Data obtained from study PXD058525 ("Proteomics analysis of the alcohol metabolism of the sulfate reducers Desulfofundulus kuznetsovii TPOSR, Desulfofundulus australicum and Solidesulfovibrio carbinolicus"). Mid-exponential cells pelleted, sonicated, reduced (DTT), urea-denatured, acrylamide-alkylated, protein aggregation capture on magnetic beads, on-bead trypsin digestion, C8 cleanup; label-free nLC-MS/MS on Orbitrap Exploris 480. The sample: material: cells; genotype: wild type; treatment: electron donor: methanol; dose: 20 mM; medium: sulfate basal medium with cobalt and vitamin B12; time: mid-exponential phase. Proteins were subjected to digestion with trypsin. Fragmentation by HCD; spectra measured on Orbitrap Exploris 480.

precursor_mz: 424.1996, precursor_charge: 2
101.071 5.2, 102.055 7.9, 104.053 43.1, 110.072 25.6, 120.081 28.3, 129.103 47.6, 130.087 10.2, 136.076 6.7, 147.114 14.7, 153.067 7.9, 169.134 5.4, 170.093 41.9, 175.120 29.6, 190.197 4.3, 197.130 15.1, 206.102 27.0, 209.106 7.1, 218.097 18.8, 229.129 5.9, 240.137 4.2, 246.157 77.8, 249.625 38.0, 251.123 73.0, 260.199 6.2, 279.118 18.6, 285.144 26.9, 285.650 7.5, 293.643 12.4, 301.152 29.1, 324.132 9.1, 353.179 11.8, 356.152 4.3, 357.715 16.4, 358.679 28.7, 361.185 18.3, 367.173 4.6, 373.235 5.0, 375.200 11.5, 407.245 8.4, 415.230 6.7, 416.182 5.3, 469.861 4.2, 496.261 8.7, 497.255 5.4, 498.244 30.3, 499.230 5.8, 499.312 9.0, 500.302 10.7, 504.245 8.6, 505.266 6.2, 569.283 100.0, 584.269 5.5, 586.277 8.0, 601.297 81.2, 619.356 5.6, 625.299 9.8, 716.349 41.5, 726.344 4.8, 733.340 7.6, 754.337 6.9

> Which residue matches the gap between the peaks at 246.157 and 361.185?
Between the peaks lies a gap of 115.028, matching aspartate (D), for which the residue mass is 115.027.

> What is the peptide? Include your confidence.
#1 MFAHDAR [0.99]

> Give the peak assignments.
* 175.12 = y1+
* 246.16 = y2+
* 361.19 = y3+
* 498.24 = y4+
* 249.63 = y4++
* 569.28 = y5+
* 285.14 = y5++
* 716.35 = y6+
* 358.68 = y6++
* 279.12 = b2+
* 229.13 = y2-NH3+
* 251.12 = a2+
* 209.11 = int AH
* 324.13 = int AHD
* 104.05 = immonium M
* 110.07 = immonium H
* 120.08 = immonium F